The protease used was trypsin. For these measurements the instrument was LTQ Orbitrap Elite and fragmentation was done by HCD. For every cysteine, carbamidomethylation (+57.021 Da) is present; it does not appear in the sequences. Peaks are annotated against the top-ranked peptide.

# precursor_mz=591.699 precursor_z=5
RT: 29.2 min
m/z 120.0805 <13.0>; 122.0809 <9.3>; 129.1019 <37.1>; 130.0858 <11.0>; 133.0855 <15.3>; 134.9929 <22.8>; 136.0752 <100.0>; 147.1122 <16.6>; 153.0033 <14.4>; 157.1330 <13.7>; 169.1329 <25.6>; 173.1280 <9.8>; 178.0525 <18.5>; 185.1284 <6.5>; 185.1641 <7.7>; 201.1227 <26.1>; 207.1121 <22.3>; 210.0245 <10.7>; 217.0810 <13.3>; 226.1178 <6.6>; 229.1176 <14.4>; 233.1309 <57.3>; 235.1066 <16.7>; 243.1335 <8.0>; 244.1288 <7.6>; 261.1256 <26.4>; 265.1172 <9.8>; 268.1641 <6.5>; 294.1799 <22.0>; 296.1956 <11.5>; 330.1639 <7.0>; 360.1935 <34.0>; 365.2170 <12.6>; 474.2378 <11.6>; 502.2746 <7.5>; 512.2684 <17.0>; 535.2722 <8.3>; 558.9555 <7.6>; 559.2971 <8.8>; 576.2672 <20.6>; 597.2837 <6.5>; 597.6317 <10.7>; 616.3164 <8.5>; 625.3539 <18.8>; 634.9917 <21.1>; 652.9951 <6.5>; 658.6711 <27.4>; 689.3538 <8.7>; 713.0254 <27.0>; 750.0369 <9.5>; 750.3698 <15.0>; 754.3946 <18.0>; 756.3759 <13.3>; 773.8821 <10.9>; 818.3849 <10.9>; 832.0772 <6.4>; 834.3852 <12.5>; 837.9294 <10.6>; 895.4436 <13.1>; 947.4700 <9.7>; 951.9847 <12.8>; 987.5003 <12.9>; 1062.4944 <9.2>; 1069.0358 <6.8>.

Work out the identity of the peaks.
y1 at 147.1122 | y2 at 294.1799 | y3 at 365.2170 | y4 at 502.2746 | y5 at 616.3164 | y6 at 834.3852 | y7 at 947.4700 | y7²⁺ at 474.2378 | y8 at 1062.4944 | y12²⁺ at 773.8821 | y13²⁺ at 837.9294 | y13³⁺ at 558.9555 | y14²⁺ at 895.4436 | y15²⁺ at 951.9847 | y15³⁺ at 634.9917 | y16²⁺ at 987.5003 | y16³⁺ at 658.6711 | y17²⁺ at 1069.0358 | y17³⁺ at 713.0254 | y20³⁺ at 832.0772 | b2 at 261.1256 | b3 at 360.1935 | b5 at 576.2672 | b6 at 689.3538 | b7 at 818.3849 | y1-H2O at 129.1019 | y1-NH3 at 130.0858 | b3-CH4SO at 296.1956 | b5-CH4SO at 512.2684 | b6-CH4SO at 625.3539 | b7-CH4SO at 754.3946 | a2 at 233.1309 | internal AL-CO at 157.1330 | internal VT-CO at 173.1280 | internal AL at 185.1284 | internal VT at 201.1227 | internal YA-CO at 207.1121 | internal TD at 217.0810 | internal DL at 229.1176 | internal YA at 235.1066 | internal LE at 243.1335 | internal DK at 244.1288 | internal TDL at 330.1639 | imm(F) at 120.0805 | imm(Y) at 136.0752

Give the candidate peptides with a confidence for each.
M[+15.9949]LVTDLEYALDKKVEQDLW[+31.9898]NHAFK (good)

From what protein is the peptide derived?
Nonsense-mediated mRNA decay factor SMG7 (Smg7, Q5RJH6), residues 43 to 66.